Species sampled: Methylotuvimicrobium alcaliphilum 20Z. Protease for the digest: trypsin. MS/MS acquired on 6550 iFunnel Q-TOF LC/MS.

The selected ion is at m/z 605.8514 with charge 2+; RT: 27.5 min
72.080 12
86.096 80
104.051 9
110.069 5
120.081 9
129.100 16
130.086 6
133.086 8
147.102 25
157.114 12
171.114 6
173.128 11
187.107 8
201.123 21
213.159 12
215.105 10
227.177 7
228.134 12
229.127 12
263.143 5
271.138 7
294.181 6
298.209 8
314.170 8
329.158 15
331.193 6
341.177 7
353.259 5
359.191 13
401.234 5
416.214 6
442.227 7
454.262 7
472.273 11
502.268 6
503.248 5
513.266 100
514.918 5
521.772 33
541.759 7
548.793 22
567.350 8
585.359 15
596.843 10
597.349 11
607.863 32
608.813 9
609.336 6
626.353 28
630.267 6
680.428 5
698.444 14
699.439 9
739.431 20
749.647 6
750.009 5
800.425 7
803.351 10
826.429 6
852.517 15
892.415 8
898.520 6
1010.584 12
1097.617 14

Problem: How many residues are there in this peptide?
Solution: 12 residues long.

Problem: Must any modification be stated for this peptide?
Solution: No, none to report.

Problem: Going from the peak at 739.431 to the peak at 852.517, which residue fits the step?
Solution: The distance between the peaks is 113.086, which fits the residue mass of leucine or isoleucine (L/I), 113.084.

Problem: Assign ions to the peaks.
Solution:
* 513.266 = y5
* 86.096 = imm. L/I
* 626.353 = y6
* 201.123 = b2
* 739.431 = y7
* 585.359 = b6
* 852.517 = y8
* 698.444 = b7
* 1097.617 = y11
* 359.191 = b4
* 1010.584 = y10
* 472.273 = b5
* 173.128 = a2
* 597.349 = parent-H2O 2+ isotope
* 596.843 = parent-H2O 2+
* 567.350 = b6-H2O
* 341.177 = b4-H2O
* 454.262 = b5-H2O
* 416.214 = y4
* 130.086 = y1-NH3
* 680.428 = b7-H2O

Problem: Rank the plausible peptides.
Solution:
- ISGTLILPPGDK [almost certain]

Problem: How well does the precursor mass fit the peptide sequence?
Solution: Calculated m/z 605.8557 implies an error of -7.1 ppm.

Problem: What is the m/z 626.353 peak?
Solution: The ion y6 accounts for m/z 626.353: the last 6 residues (LPPGDK), charge 1+.